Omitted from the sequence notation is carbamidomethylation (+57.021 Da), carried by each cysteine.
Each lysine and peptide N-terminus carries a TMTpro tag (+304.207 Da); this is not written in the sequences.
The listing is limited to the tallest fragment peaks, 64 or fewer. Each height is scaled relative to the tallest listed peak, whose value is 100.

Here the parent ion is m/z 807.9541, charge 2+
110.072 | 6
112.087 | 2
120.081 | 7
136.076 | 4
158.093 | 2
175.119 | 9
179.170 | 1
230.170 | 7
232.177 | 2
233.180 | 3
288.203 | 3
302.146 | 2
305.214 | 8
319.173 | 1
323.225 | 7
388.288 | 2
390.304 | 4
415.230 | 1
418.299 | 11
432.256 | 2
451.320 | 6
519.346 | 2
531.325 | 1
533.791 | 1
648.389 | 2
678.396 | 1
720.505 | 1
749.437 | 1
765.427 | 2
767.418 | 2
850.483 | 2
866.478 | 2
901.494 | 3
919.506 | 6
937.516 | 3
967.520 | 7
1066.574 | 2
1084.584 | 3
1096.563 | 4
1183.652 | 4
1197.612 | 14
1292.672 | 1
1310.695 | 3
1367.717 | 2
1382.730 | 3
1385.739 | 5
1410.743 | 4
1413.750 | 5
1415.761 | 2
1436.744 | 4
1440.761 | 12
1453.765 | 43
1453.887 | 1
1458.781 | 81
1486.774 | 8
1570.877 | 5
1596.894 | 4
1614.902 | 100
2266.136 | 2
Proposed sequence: LTETTSFVLGSR, probability 99%
Modifications: only the fixed ones; Calculated mass: 1613.8949 Da; Mass error: -0.8 ppm; Share of listed intensity explained: 47%; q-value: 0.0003; From protein: Deoxynucleotidyltransferase terminal-interacting protein 1 (DNTTIP1, A0A9F2REJ2); Protein positions: 217-228; Organism: Python bivittatus
Matched peaks:
- 1614.902: prec+
- 1197.612: y11+
- 418.299: b1+
- 175.119: y1+
- 305.214: intact tag
- 967.520: y9+
- 120.081: imm. F
- 919.506: b6-H2O+
- 390.304: a1+
- 1096.563: y10+
- 1183.652: b8+
- 937.516: b6+
- 1084.584: b7+
- 648.389: b3+
- 158.093: y1-NH3+
- 765.427: y7+
- 1066.574: b7-H2O+
- 866.478: y8+
- 850.483: b5+
- 432.256: y4+
- 112.087: imm. R-NH3
- 519.346: b2+
- 302.146: y3-NH3+
- 415.230: y4-NH3+
- 531.325: y5+
- 749.437: b4+
- 319.173: y3+
- 678.396: y6+

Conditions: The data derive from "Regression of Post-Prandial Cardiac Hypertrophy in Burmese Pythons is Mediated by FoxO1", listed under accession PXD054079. The sample comes from Python bivittatus. Enzymatic digestion was performed using trypsin. These spectra were measured on Q Exactive HF-X. Peaks come from MaxQuant's processed lists, in which most multiply charged fragments are given as 1+.